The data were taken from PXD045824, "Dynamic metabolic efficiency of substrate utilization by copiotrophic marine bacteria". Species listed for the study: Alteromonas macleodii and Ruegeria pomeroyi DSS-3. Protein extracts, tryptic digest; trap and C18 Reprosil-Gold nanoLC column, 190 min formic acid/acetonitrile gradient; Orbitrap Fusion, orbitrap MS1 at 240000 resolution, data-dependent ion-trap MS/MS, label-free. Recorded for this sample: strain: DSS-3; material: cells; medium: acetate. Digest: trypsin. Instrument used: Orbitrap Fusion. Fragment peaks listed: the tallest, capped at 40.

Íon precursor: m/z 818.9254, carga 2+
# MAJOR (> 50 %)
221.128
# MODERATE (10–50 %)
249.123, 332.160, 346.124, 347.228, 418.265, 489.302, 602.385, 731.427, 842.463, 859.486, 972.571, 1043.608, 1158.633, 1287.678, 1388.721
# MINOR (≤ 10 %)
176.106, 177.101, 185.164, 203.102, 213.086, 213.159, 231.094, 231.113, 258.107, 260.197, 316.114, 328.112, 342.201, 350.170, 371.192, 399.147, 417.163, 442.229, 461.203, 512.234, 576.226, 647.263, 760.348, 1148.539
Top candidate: TFTEDALQELAASIK
Confidence: secure
Formula: C72H117N17O26 | Monoisotopic mass: 1635.8356 Da | Bonds covered: 12 of 14 | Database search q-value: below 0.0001 | Species: Ruegeria pomeroyi | Precursor neutral mass: 1635.836 Da
Peak annotations: a2 (221.128), b2-H2O (231.113), b2 (249.123), internal QE (258.107), y2 (260.197), internal EDA (316.114), internal TED-H2O (328.112), b3-H2O (332.160), internal TED (346.124), y3 (347.228), b3 (350.170), internal LQE (371.192), internal TEDA (417.163), y4 (418.265), internal ALQE (442.229), b4-H2O (461.203), y5 (489.302), b5-H2O (576.226), y6 (602.385), b6-H2O (647.263), y7 (731.427), b7-H2O (760.348), y8-NH3 (842.463), y8 (859.486), y9 (972.571), y10 (1043.608), b10 (1148.539), y11 (1158.633), y12 (1287.678), y13 (1388.721)